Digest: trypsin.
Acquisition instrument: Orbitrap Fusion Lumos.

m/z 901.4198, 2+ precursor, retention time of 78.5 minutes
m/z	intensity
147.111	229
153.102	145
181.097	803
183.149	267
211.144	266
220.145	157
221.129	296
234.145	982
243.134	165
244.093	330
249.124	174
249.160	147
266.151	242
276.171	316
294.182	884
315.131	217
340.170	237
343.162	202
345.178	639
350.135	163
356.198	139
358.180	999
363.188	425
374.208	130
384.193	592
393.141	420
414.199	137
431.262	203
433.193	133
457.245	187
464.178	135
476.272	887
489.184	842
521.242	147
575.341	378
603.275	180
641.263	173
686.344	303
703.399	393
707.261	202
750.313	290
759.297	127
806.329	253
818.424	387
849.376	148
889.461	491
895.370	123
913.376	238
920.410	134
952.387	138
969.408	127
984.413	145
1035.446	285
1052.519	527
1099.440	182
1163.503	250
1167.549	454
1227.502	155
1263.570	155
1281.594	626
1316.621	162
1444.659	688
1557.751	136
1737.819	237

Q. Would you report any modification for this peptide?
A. Yes, report oxidation on M1.

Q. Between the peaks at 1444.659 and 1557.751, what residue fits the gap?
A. The residue mass of leucine or isoleucine (L/I) is 113.084, which matches the gap of 113.092.

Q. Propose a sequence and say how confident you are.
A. M(ox)PLYNDYADQVLESK [confident, 99%]

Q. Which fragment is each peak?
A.
y(1)	147.111
b(2)-64	181.097
internal PL-28	183.149
internal PL	211.144
y(2)	234.145
internal LE	243.134
internal DQ	244.093
b(3)-64	294.182
internal ADQ	315.131
b(3)-18	340.170
internal DQV	343.162
y(3)-18	345.178
internal DYA	350.135
b(3)	358.180
y(3)	363.188
internal PLY	374.208
internal YND	393.141
internal ADQV	414.199
b(4)-64	457.245
internal NDYA	464.178
y(4)	476.272
b(4)	521.242
y(5)	575.341
internal PLYND	603.275
y(6)	703.399
b(6)	750.313
y(7)	818.424
b(7)-64	849.376
y(8)	889.461
b(7)-18	895.370
b(7)	913.376
b(8)-64	920.410
b(8)	984.413
b(9)-64	1035.446
y(9)	1052.519
b(9)	1099.440
b(10)-64	1163.503
y(10)	1167.549
b(10)	1227.502
y(11)	1281.594
y(12)	1444.659
y(13)	1557.751